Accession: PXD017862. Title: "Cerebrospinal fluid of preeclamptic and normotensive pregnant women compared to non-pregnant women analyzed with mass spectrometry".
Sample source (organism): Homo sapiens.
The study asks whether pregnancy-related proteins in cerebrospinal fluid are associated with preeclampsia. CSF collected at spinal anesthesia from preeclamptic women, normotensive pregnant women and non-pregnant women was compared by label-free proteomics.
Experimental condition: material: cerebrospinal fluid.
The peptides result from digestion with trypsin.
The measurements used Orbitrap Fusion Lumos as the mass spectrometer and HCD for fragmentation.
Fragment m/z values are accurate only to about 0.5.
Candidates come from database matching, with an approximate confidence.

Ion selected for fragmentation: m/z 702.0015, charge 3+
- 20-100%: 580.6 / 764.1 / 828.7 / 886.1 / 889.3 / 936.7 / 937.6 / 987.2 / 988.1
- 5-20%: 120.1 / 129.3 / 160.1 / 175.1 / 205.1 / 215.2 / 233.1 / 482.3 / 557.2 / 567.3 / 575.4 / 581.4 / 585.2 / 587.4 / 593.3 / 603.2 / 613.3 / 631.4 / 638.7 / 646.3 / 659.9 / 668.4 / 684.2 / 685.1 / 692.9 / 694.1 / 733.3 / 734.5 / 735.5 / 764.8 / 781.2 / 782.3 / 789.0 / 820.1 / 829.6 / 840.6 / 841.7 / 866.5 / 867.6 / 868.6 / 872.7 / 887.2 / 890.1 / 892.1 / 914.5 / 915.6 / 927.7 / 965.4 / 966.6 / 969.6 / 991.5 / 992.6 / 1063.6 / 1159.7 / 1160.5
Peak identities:
y17++: 936.7
y14++: 764.1
y18++: 987.2
y16++: 886.1
y15++: 828.7
y12++: 685.1
a2: 205.1
y3++: 160.1
y5: 668.4
y13++: 735.5
immonium F: 120.1
b2: 233.1
b2-H2O or y2-NH3: 215.2
y1: 175.1
y6: 781.2
y4: 482.3
b11: 1063.6
b18++: 965.4
Best match: MTTDEGTGGRGFLLWYSGR
How sure: 0.99
Theoretical neutral mass: 2102.9844 Da | Backbone bonds with an ion: 13 of 18 | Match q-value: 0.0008 | Protein's organism: Homo sapiens | Precursor neutral mass: 2102.983 Da